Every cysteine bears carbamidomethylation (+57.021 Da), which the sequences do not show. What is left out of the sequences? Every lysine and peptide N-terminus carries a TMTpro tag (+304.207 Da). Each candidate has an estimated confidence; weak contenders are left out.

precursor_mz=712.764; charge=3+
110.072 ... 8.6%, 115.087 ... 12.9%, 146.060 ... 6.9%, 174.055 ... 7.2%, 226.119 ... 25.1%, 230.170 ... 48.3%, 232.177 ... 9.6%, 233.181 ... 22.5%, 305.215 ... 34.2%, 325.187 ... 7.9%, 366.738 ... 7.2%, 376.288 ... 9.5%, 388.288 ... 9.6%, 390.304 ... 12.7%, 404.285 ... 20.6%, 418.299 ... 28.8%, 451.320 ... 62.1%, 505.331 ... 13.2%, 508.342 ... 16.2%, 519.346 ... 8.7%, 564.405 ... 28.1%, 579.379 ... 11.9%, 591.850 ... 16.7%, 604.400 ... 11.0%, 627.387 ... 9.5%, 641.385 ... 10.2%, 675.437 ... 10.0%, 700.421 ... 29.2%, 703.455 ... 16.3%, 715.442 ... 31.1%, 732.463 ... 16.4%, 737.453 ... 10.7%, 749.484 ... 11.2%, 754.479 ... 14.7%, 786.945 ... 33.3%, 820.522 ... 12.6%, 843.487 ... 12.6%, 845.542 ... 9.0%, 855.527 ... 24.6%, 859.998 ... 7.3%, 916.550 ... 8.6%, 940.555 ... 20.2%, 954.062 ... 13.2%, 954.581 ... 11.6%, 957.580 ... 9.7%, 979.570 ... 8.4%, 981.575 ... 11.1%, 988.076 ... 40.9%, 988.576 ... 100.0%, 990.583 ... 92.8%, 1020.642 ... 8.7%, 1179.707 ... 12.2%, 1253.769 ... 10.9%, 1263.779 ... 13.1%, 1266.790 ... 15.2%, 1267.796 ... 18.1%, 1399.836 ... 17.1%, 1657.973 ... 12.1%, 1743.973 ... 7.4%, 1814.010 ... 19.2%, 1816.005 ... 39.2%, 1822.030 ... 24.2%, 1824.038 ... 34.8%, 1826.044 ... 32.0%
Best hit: ITGRPQPQVTW(+3.99)LK
Conf.: 90%
Modifications: oxidation to kynurenine on W11; Protein's organism: Homo sapiens; Residues the ladder does not order: G3-R4, P5-Q6, P7-Q8
Explained peaks: 305.215 = whole tag; 325.187 = int(PQV); 366.738 = b4^2+; 390.304 = a1; 418.299 = b1; 451.320 = y1; 519.346 = b2; 564.405 = y2; 591.850 = b8^2+; 641.385 = b9^2+; 715.442 = b4-17; 732.463 = b4; 737.453 = y3-17; 754.479 = y3; 786.945 = b11^2+; 843.487 = b12^2+; 855.527 = y4; 859.998 = y12^2+; 940.555 = b6-17; 957.580 = b6; 1179.707 = y7

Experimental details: The sample: organism: Homo sapiens; influenza A virus; strain: A549; material: cells; fraction: F14. Proteins were proteolysed with trypsin. MS2 fragmentation method: HCD.